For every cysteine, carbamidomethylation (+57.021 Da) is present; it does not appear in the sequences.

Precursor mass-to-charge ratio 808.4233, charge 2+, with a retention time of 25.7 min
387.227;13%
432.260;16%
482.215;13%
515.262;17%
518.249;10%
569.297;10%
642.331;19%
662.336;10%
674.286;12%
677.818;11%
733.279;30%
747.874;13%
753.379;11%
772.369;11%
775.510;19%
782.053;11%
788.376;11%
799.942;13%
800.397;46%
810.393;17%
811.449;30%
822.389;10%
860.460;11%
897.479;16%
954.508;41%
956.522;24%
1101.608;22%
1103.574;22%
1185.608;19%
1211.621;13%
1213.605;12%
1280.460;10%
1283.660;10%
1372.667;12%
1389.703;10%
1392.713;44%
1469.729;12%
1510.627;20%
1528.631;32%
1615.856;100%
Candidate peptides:
  LLCQFGTVQHVWK (99%)
Monoisotopic mass: 1614.8341 Da
Bond coverage: 6 of 12
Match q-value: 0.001
Protein: CD177 antigen (CD177, Q8N6Q3)
Residues: 22-34
Observed mass: 1614.832 Da
Annotation: 954.508 (y(8)), 642.331 (b(11)++), 515.262 (b(4)), 432.260 (y(3)), 897.479 (y(7)), 1211.621 (y(10)-H2O), 1372.667 (y(11)-NH3), 1469.729 (b(12)), 662.336 (b(5)), 1283.660 (b(11))

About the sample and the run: The sample was taken from Homo sapiens. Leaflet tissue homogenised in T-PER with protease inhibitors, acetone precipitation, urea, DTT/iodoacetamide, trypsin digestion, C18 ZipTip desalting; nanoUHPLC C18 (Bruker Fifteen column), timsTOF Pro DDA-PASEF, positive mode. For digestion, trypsin was used.